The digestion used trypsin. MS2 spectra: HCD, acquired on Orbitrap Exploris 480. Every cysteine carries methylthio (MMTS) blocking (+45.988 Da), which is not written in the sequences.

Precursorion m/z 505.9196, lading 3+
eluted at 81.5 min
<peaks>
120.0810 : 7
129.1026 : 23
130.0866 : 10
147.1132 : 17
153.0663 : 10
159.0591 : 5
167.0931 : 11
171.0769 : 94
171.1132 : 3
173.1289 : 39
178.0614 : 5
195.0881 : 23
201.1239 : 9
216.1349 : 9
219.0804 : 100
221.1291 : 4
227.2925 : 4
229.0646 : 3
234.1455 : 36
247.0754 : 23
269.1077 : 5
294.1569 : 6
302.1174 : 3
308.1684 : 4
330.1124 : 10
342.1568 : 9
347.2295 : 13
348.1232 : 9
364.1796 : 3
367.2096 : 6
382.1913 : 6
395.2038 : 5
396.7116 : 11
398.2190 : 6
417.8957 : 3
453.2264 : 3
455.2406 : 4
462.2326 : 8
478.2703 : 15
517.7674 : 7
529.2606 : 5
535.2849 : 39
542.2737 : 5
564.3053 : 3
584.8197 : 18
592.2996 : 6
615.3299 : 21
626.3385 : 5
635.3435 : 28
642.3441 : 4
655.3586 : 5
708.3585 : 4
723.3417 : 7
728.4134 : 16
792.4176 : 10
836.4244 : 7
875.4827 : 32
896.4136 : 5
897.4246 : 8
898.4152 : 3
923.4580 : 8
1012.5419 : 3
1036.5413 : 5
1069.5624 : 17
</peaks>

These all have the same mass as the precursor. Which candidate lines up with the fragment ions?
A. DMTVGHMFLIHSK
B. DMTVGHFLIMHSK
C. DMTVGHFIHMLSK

Answer: C, DMTVGHFIHMLSK. Matching b and y ions: 10 for A, 13 for B and 15 for C.

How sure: 99%
Ions assigned: 120.0810: immonium F, 129.1026: y1-H2O+, 130.0866: y1-NH3+, 147.1132: y1+, 167.0931: GH-CO internal, 173.1289: TV-CO internal, 195.0881: GH internal, 201.1239: TV internal, 216.1349: y2-H2O+, 219.0804: a2+, 229.0646: b2-H2O+, 234.1455: y2+, 247.0754: b2+, 269.1077: HM internal, 294.1569: VGH internal, 308.1684: y5++, 330.1124: b3-H2O+, 342.1568: GHF internal, 347.2295: y3+, 348.1232: b3+, 382.1913: IHM internal, 395.2038: TVGH internal, 398.2190: HFI internal, 455.2406: GHFI internal, 478.2703: y4+, 529.2606: FIHM internal, 535.2849: y9++, 584.8197: y10++, 615.3299: y5+, 626.3385: y11-H2O++, 635.3435: y11++, 728.4134: y6+, 875.4827: y7+, 1012.5419: y8+, 1069.5624: y9+